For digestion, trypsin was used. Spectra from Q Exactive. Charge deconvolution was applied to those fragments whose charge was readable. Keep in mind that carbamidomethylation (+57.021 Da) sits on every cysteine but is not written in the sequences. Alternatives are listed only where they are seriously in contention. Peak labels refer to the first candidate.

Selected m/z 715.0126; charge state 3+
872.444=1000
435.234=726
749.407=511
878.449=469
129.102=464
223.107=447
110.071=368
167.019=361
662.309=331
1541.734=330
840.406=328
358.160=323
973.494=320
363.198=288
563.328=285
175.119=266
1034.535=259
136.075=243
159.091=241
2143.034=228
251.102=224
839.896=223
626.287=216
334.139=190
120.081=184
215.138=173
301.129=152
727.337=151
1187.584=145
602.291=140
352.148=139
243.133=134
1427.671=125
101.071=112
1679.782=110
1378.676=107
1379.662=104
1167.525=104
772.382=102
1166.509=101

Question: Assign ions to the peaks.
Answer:
101.07: imm(Q)
110.07: imm(H)
136.08: imm(Y)
159.09: imm(W)
175.12: y1
215.14: internal TI
223.11: a2
251.10: b2
301.13: internal HY
334.14: b3-H2O
352.15: b3
435.23: y3
563.33: y4
602.29: b5
749.41: y5
839.90: y13 2+
878.45: y6
1034.54: y8
1166.51: b10
1378.68: y11
1541.73: y12

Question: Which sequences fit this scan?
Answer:
1. SYTIHYSEQGVEWKPYR (prob. 99%)

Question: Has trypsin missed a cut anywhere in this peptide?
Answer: None were missed.

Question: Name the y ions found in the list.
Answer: y1, y3, y4, y5, y6, y8, y11, y12 and y13.

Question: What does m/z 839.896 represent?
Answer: The ion y13 2+ accounts for m/z 839.896: the last 13 residues (HYSEQGVEWKPYR), charge 2+.